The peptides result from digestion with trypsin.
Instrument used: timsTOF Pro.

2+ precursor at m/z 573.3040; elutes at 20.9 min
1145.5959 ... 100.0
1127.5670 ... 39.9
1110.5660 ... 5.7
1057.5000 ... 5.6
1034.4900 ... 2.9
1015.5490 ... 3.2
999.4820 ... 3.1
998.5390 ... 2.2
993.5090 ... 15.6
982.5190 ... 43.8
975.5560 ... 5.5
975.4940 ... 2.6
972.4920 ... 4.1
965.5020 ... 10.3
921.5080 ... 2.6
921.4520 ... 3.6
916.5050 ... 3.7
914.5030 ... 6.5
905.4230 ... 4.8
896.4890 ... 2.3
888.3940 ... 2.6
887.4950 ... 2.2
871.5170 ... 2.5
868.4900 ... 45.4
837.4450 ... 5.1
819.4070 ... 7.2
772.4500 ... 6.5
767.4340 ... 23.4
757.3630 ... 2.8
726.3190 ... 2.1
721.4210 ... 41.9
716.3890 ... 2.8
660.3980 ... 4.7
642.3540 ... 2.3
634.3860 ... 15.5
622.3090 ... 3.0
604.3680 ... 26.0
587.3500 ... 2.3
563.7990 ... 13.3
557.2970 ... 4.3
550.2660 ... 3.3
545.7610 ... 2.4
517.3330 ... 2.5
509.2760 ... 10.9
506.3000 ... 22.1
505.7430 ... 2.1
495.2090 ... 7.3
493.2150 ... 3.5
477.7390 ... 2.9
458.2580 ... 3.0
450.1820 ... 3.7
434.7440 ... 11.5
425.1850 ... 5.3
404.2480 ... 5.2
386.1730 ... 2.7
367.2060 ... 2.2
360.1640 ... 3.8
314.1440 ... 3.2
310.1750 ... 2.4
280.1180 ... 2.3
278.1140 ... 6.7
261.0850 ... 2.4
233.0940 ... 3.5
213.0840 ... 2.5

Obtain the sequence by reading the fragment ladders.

The precursor is at m/z 573.3040, its charge is 2+, and its neutral mass is 1144.593 Da.

y ladder, read from the C-terminal end, beginning with water plus a proton (19.018):
y2 310.1750: +291.1572 = a gap that could be K + Y
y4 506.3000: +196.1250 = a gap that could be P + V
y5 634.3860: +128.0860 = K
y6 721.4210: +87.0350 = S
y7 868.4900: +147.0690 = F
y8 982.5190: +114.0290 = N
From: last y ion; to: whole peptide (MH+); difference: 163.08 = Y

The b series is read from the N-terminus and starts from a proton (1.007):
b2 278.1140: +277.1067 = a gap that could be N + Y
b3 425.1850: +147.0710 = F
b? 999.4820: +574.2970 = residues left unassigned
From the last b ion up to MH+ less water: 128.11 = K

b 999.4820 plus y 310.1750 differs from the neutral mass plus two protons by 163.05 = Y

What the steps support is YNFSK[gap 196.1250]YK; they leave the rest open.

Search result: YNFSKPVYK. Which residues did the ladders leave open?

196.1250 Da is PV, whose residues add up to 196.121.
Total: 1144.592 Da calculated, 1144.593 Da from the precursor.

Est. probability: 99%
Peak identities: y2 310.1750 | y4 506.3000 | y5 634.3860 | y6 721.4210 | y7 868.4900 | y7^2 434.7440 | y8 982.5190 | b2 278.1140 | b3 425.1850 | b8 999.4820 | y8-17 965.5020 | b2-17 261.0850 | b5-18 622.3090 | b7-17 819.4070 | p 1145.5959